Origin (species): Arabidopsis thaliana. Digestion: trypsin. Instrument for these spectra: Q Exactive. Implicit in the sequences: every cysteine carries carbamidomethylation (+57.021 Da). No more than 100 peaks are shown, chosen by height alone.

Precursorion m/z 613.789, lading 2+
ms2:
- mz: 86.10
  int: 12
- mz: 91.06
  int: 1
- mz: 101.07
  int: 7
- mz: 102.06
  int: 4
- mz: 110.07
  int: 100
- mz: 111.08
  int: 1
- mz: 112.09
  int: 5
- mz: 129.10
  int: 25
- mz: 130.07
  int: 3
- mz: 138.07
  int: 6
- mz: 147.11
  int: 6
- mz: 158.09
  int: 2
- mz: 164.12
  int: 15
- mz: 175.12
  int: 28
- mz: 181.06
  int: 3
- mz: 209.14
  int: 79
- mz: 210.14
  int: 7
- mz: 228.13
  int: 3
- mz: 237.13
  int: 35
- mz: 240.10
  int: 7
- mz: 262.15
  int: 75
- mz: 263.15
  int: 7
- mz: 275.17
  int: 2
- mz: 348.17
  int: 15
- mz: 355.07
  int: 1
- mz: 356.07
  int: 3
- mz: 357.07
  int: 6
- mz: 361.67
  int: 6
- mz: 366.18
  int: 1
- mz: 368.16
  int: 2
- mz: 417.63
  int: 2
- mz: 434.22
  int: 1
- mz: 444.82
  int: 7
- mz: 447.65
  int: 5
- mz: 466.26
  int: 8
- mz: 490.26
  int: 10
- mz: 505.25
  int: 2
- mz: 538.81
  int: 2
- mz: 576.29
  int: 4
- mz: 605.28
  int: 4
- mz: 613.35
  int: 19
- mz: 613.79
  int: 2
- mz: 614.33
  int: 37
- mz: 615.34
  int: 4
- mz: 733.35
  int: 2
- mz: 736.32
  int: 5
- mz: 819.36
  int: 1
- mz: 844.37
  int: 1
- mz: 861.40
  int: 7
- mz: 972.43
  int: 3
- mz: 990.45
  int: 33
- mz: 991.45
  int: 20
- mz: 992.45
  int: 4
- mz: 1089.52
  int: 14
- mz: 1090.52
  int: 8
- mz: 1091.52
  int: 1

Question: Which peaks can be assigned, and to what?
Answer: 175.12: y1 | 262.15: y2 | 490.26: y4 | 605.28: y5 | 733.35: y6 | 861.40: y7 | 990.45: y8 | 1089.52: y9 | 237.13: b2 | 366.18: b3 | 158.09: y1-NH3 | 844.37: y7-NH3 | 972.43: y8-H2O | 348.17: b3-H2O | 209.14: a2 | 86.10: immonium L/I | 101.07: immonium Q | 102.06: immonium E | 110.07: immonium H | 112.09: immonium R-NH3 | 111.08: immonium H M+1 | 210.14: a2 M+1 | 263.15: y2 M+1 | 991.45: y8 M+1 | 992.45: y8 M+2 | 1090.52: y9 M+1 | 1091.52: y9 M+2

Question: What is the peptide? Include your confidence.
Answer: HVEQQDIDSR
Confidence: almost certain

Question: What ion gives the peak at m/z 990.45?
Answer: The peak at m/z 990.45 is y8: the last 8 residues (EQQDIDSR), charge 1+.